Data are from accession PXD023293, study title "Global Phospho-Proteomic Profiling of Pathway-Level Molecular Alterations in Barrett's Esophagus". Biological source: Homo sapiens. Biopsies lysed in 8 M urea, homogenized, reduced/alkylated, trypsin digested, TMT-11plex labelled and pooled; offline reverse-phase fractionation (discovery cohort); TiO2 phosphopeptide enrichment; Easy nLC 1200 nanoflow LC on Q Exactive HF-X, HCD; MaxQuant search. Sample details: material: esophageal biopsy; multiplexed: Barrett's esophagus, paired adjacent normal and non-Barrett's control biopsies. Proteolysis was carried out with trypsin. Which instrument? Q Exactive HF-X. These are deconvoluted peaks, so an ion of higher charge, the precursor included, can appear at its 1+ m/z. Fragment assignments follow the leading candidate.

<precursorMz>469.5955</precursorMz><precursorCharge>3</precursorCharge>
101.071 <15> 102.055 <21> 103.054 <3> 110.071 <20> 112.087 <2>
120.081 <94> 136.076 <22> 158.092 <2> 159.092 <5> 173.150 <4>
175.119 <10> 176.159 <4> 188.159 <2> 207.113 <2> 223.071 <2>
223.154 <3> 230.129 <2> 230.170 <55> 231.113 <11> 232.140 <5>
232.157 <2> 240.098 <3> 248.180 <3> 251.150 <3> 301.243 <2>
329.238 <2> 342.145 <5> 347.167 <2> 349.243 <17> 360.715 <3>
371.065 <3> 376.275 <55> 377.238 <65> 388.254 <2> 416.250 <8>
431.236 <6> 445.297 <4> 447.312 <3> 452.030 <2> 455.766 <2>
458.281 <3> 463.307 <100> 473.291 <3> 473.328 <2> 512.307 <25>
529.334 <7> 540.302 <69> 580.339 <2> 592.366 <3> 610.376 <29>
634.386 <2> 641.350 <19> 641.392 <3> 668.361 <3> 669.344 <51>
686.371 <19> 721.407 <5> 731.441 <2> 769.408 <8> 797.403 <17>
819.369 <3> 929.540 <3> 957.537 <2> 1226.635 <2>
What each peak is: 376.275 is y1 +K(+229.16); 463.307 is y2 +S; 232.157 is y2 2+; 610.376 is y3 +F; 377.238 is b1 +(+229.16)-F; 540.302 is b2 +Y; 669.344 is b3 +E; 797.403 is b4 +Q; 445.297 is y2-H2O; 223.154 is y2-H2O 2+; 592.366 is y3-H2O; 721.407 is y4-NH3; 360.715 is y4-H2O 2+; 349.243 is a1; 512.307 is a2; 641.350 is a3; 769.408 is a4; 101.071 is immonium Q; 102.055 is immonium E; 120.081 is immonium F; 136.076 is immonium Y; 230.170 is cleaved tag
ID: (+229.16)-FYEQFSK(+229.16)
Probability: 0.99
Formula: C62[13C]8H101N11[15N]2O17; Calculated mass: 1405.7647 Da; Bond coverage: 6 of 6; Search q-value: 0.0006; Protein: Heat shock protein HSP 90-alpha (HSP90AA1, P07900); Protein positions: 437-443; Species: Homo sapiens; Residues the ladder does not order: none